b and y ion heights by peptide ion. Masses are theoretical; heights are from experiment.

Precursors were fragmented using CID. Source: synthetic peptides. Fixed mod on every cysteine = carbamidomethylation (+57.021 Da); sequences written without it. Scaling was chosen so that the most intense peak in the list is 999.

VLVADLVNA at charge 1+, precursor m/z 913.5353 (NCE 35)
- 312.228 | 30 "b_3"
- 383.265 | 10 "b_4"
- 498.292 | 180 "b_5"
- 531.277 | 20 "y_5"
- 602.314 | 40 "y_6"
- 611.376 | 669 "b_6"
- 701.383 | 50 "y_7"
- 710.445 | 999 "b_7"
- 824.488 | 340 "b_8"

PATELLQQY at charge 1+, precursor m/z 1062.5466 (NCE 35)
- 310.140 | 20 "y_2"
- 399.187 | 120 "b_4"
- 438.198 | 40 "y_3"
- 512.271 | 380 "b_5"
- 551.282 | 40 "y_4"
- 625.356 | 609 "b_6"
- 664.366 | 60 "y_5"
- 753.414 | 769 "b_7"
- 793.409 | 20 "y_6"
- 881.473 | 999 "b_8"
- 894.457 | 60 "y_7"

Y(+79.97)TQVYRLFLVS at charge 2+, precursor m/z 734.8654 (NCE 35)
- 465.271 | 20 "y_4"
- 473.143 | 20 "b_3"
- 562.827 | 10 "y_9(2+)"
- 572.212 | 30 "b_4"
- 576.268 | 30 "b_8(2+)"
- 613.351 | 10 "y_10(2+)"
- 632.810 | 310 "b_9(2+)"
- 682.344 | 999 "b_10(2+)"
- 891.376 | 20 "b_6"
- 897.519 | 30 "y_7"
- 1004.460 | 40 "b_7"
- 1151.529 | 50 "b_8"
- 1264.613 | 80 "b_9"

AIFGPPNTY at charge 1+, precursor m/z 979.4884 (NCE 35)
- 486.271 | 40 "b_5"
- 494.225 | 50 "y_4"
- 583.324 | 20 "b_6"
- 591.277 | 999 "y_5"
- 648.299 | 450 "y_6"
- 697.367 | 80 "b_7"
- 795.367 | 569 "y_7"
- 798.414 | 370 "b_8"

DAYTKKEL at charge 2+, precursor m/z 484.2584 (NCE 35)
- 187.071 | 80 "b_2"
- 261.145 | 10 "y_2"
- 309.695 | 20 "y_5(2+)"
- 350.135 | 70 "b_3"
- 389.239 | 130 "y_3"
- 391.226 | 999 "y_6(2+)"
- 418.711 | 290 "b_7(2+)"
- 426.745 | 959 "y_7(2+)"
- 451.182 | 80 "b_4"
- 517.334 | 160 "y_4"
- 579.277 | 10 "b_5"
- 618.382 | 450 "y_5"
- 707.372 | 100 "b_6"
- 781.445 | 220 "y_6"
- 836.415 | 40 "b_7"

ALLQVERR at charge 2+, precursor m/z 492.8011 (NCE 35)
- 175.119 | 350 "y_1"
- 185.128 | 180 "b_2"
- 280.169 | 30 "y_4(2+)"
- 298.213 | 100 "b_3"
- 331.220 | 999 "y_2"
- 344.198 | 80 "y_5(2+)"
- 400.741 | 390 "y_6(2+)"
- 405.745 | 10 "b_7(2+)"
- 426.271 | 110 "b_4"
- 457.283 | 100 "y_7(2+)"
- 460.263 | 80 "y_3"
- 525.340 | 160 "b_5"
- 559.331 | 90 "y_4"
- 654.382 | 300 "b_6"
- 687.390 | 70 "y_5"
- 800.474 | 40 "y_6"
- 810.483 | 340 "b_7"

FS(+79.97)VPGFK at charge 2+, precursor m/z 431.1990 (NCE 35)
- 147.113 | 80 "y_1"
- 224.631 | 50 "y_4(2+)"
- 274.166 | 30 "y_5(2+)"
- 294.181 | 40 "y_2"
- 315.074 | 230 "b_2"
- 351.203 | 310 "y_3"
- 357.665 | 40 "y_6(2+)"
- 414.142 | 310 "b_3"
- 448.255 | 999 "y_4"
- 511.195 | 20 "b_4"
- 547.324 | 450 "y_5"
- 568.217 | 50 "b_5"
- 714.322 | 230 "y_6"
- 715.285 | 80 "b_6"

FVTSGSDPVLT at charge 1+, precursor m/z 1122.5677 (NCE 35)
- 429.271 | 140 "y_4"
- 492.245 | 10 "b_5"
- 544.298 | 40 "y_5"
- 579.277 | 10 "b_6"
- 631.330 | 20 "y_6"
- 688.351 | 30 "y_7"
- 694.304 | 290 "b_7"
- 775.383 | 110 "y_8"
- 791.357 | 20 "b_8"
- 876.431 | 130 "y_9"
- 890.425 | 460 "b_9"
- 975.499 | 40 "y_10"
- 1003.509 | 999 "b_10"

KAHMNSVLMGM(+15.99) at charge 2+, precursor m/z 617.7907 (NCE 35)
- 200.139 | 30 "b_2"
- 223.075 | 370 "y_2"
- 337.198 | 70 "b_3"
- 354.115 | 460 "y_3"
- 384.695 | 10 "b_7(2+)"
- 441.237 | 100 "b_8(2+)"
- 467.199 | 330 "y_4"
- 468.239 | 190 "b_4"
- 506.757 | 120 "b_9(2+)"
- 518.225 | 30 "y_9(2+)"
- 535.268 | 170 "b_10(2+)"
- 553.743 | 50 "y_10(2+)"
- 566.268 | 80 "y_5"
- 582.282 | 120 "b_5"
- 653.300 | 80 "y_6"
- 669.314 | 70 "b_6"
- 767.343 | 110 "y_7"
- 768.382 | 559 "b_7"
- 881.466 | 919 "b_8"
- 898.383 | 100 "y_8"
- 1012.507 | 999 "b_9"
- 1035.442 | 110 "y_9"
- 1069.528 | 390 "b_10"
- 1106.479 | 40 "y_10"

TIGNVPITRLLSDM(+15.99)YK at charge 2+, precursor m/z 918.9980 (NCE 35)
- 310.176 | 59 "y_2"
- 386.203 | 88 "b_4"
- 457.212 | 500 "y_3"
- 476.782 | 88 "b_9(2+)"
- 485.272 | 206 "b_5"
- 521.273 | 59 "y_8(2+)"
- 533.324 | 59 "b_10(2+)"
- 572.238 | 88 "y_4"
- 582.325 | 59 "b_6"
- 633.382 | 29 "b_12(2+)"
- 659.271 | 294 "y_5"
- 676.866 | 235 "y_11(2+)"
- 690.896 | 118 "b_13(2+)"
- 695.409 | 59 "b_7"
- 726.400 | 118 "y_12(2+)"
- 764.414 | 147 "b_14(2+)"
- 772.355 | 235 "y_6"
- 783.421 | 176 "y_13(2+)"
- 796.456 | 206 "b_8"
- 811.932 | 588 "y_14(2+)"
- 845.945 | 176 "b_15(2+)"
- 868.474 | 206 "y_15(2+)"
- 885.439 | 382 "y_7"
- 952.557 | 147 "b_9"
- 1041.540 | 176 "y_8"
- 1065.641 | 118 "b_10"
- 1142.587 | 118 "y_9"
- 1178.726 | 529 "b_11"
- 1255.672 | 88 "y_10"
- 1265.758 | 176 "b_12"
- 1352.724 | 588 "y_11"
- 1380.785 | 999 "b_13"
- 1527.820 | 118 "b_14"
- 1690.883 | 118 "b_15"

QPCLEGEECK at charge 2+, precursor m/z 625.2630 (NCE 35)
- 226.119 | 23 "b_2"
- 307.143 | 556 "y_2"
- 386.149 | 23 "b_3"
- 436.186 | 568 "y_3"
- 499.233 | 23 "b_4"
- 512.707 | 601 "y_8(2+)"
- 561.234 | 57 "y_9(2+)"
- 565.229 | 148 "y_4"
- 622.250 | 23 "y_5"
- 751.293 | 999 "y_6"
- 814.340 | 23 "b_7"
- 864.377 | 216 "y_7"
- 943.383 | 79 "b_8"
- 1024.407 | 79 "y_8"
- 1103.413 | 23 "b_9"